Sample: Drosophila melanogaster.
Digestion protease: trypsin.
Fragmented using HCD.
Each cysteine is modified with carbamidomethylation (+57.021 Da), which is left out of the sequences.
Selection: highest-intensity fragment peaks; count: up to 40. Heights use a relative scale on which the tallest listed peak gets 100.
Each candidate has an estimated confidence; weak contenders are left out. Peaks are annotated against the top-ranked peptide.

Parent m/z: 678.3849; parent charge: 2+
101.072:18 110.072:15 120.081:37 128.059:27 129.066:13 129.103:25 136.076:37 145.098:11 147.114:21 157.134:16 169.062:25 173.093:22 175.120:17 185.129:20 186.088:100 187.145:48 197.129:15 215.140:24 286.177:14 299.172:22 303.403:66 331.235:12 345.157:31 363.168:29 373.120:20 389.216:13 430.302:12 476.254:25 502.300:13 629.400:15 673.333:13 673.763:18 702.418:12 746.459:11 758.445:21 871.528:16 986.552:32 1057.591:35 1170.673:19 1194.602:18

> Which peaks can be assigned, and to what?
y_1 +K	147.11
y_3 +AL	331.24
y_4 +V	430.30
y_6 +AQ	629.40
y_7 +E	758.45
y_8 +L	871.53
y_9 +D	986.55
y_10 +A	1057.59
y_11 +L	1170.67
b_2 +GQ	186.09
b_3 +L	299.17
y_1-H2O	129.10
b_2-NH3	169.06
imm. Q	101.07

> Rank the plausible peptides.
GQLADLEAQVALK (99%)

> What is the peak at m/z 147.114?
m/z 147.114 is identified as y_1, representing the last residue (K), charge 1+.

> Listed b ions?
b2 and b3.

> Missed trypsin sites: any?
None present.

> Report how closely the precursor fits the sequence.
The calculated m/z comes out at 678.3801, for an error of +7.1 ppm.